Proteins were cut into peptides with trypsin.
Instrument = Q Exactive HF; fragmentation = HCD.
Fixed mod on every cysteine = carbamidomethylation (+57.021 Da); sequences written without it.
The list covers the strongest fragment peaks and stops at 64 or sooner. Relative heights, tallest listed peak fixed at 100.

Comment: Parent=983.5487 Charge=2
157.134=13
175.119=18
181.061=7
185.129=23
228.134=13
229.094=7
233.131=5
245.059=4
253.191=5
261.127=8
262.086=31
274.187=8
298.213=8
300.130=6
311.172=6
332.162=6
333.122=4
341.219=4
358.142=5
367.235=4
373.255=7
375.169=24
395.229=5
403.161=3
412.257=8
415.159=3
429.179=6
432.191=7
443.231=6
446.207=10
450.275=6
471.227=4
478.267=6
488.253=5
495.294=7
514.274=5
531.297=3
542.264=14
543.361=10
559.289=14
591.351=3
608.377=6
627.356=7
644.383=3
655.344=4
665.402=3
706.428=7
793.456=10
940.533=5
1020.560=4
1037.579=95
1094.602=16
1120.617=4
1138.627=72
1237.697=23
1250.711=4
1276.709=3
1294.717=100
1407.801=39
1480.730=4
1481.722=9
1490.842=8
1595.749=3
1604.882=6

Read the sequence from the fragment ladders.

For precursor m/z 983.5487 and charge 2+: neutral mass 1965.083 Da.

y series, reading in from the C-terminus, initial value water plus a proton (19.018):
y1 175.119: +156.101 = R
y2 274.187: +99.068 = V
y3 373.255: +99.068 = V
y5 543.361: +170.106 = a gap that could be A + V, or G + L/I
y6 706.428: +163.067 = Y
y7 793.456: +87.028 = S
y8 940.533: +147.077 = F
y9 1037.579: +97.046 = P
y10 1138.627: +101.048 = T
y11 1237.697: +99.070 = V
y12 1294.717: +57.020 = G
y13 1407.801: +113.084 = L/I
Last y ion to whole peptide (MH+): 558.29 = a gap of unknown composition

b series, N-terminal residue first, counted from a proton (1.007):
b2 185.129: +184.122 = a gap that could be A + L/I
b3 298.213: +113.084 = L/I
b4 412.257: +114.044 = N
b5 559.289: +147.032 = M(+15.99)

Putting the steps together: <184.122>LNM(+15.99)LGVTPFSY<170.106>VVR. This is not a full sequence. I and L are not distinguished.

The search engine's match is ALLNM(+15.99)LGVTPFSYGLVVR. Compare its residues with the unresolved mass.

184.122: AL, 184.121 by calculation
170.106: GL, 170.106 by calculation
Calculated mass 1965.076 Da; observed 1965.083 Da.

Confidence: high, 99%
Peak assignments: 157.134 = a2 | 175.119 = y1 | 185.129 = b2 | 228.134 = internal LN | 233.131 = internal M(+15.99)L-28 | 261.127 = internal M(+15.99)L | 262.086 = internal NM(+15.99) | 274.187 = y2 | 298.213 = b3 | 332.162 = internal PFS | 341.219 = internal LLN | 373.255 = y3 | 375.169 = internal LNM(+15.99) | 395.229 = b4-17 | 412.257 = b4 | 432.191 = internal NM(+15.99)LG | 488.253 = internal LLNM(+15.99) | 495.294 = b5-64 | 531.297 = a5 | 542.264 = b5-17 | 543.361 = y5 | 559.289 = b5 | 608.377 = b6-64 | 655.344 = b6-17 | 665.402 = b7-64 | 706.428 = y6 | 793.456 = y7 | 940.533 = y8 | 1020.560 = y9-17 | 1037.579 = y9 | 1120.617 = y10-18 | 1138.627 = y10 | 1237.697 = y11 | 1276.709 = y12-18 | 1294.717 = y12 | 1407.801 = y13 | 1490.842 = y14-64 | 1604.882 = y15-64